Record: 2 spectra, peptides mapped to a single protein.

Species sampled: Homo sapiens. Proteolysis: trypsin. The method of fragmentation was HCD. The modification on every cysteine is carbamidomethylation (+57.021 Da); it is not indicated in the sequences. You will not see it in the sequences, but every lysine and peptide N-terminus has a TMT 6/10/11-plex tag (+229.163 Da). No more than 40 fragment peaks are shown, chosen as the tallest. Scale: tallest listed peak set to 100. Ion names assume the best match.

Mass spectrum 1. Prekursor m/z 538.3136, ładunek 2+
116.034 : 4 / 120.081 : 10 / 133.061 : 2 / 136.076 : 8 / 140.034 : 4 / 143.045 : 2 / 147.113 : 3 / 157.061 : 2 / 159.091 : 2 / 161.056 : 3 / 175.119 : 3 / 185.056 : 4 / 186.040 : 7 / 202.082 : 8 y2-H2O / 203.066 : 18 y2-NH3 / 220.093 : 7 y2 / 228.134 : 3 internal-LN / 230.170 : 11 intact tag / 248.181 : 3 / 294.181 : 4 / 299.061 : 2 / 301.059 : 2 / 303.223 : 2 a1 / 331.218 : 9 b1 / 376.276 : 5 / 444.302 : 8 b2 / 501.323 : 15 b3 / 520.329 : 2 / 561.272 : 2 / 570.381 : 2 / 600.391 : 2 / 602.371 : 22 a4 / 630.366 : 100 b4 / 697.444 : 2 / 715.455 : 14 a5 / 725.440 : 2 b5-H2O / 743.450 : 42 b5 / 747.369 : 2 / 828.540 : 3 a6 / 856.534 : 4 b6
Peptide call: TLGELLNS
Estimated confidence: confident

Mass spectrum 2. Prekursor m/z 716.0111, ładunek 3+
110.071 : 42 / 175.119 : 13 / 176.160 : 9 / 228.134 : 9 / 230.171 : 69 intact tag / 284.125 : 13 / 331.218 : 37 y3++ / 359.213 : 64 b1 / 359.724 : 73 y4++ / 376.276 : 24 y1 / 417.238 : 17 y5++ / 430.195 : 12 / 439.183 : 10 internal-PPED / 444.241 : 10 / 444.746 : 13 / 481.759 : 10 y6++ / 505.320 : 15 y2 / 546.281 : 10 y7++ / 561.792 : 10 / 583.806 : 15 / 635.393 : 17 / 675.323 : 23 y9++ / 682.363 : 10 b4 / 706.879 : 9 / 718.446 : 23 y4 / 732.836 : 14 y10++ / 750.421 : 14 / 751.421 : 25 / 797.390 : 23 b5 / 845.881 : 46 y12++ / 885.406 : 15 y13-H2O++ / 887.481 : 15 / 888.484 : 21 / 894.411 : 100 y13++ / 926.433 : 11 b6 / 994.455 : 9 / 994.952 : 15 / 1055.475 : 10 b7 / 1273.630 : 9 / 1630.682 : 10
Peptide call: EPPEDEEEEDGREK
Estimated confidence: confident

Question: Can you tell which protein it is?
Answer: Condensin-2 complex subunit G2 (NCAPG2, Q86XI2).

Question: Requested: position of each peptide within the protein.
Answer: EPPEDEEEEDGREK (588-601), TLGELLNS (1136-1143).

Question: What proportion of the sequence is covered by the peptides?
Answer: Sequence coverage: 22/1143 residues, 2%.